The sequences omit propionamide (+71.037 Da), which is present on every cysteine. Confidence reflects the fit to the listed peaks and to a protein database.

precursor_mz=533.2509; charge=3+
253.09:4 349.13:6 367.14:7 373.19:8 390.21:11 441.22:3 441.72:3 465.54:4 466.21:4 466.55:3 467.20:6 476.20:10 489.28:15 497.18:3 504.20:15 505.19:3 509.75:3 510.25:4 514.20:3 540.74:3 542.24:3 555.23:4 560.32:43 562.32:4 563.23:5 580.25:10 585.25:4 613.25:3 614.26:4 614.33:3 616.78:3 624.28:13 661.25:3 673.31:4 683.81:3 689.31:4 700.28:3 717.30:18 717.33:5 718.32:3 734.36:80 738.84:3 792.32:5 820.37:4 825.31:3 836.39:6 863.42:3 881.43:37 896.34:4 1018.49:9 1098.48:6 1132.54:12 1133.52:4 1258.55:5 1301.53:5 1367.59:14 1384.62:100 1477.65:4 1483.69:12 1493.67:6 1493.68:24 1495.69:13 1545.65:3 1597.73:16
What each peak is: y11 (1384.62), y6 (734.36), y5 (560.32), y7 (881.43), b6 (717.30), prec (1597.73), y4 (489.28), int. HDNH (504.20), y11-NH3 (1367.59), y10^2 (624.28), y12 (1483.69), y9 (1132.54), y3 (390.21), b5 (580.25), y8 (1018.49), y3-NH3 (373.19), int. HDN (367.14), b5-NH3 (563.23), y6-NH3 (717.33), b4 (466.21), b9^2 (555.23), a6 (689.31), int. HD (253.09), y7-H2O (863.42), b6-NH3 (700.28), y11-H2O^2 (683.81), y7^2 (441.22), y8^2 (509.75), int. DNHF (514.20)
Best candidate: NVHDNHFCAVNTR (high, 99%)
Precursor mass error: +5.8 ppm | Matched intensity: 73% | Bonds covered: 10 of 12 | Protein's organism: Homo sapiens | Observed mass: 1596.731 Da | Residues the ladder does not order: N11-R13

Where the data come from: The biological material was derived from Homo sapiens. Sample details: material: cerebral cortex; clinical group: chronic traumatic encephalopathy; extract: sarkosyl-insoluble fraction. The protein sample was treated with trypsin for digestion. The data come from timsTOF Pro.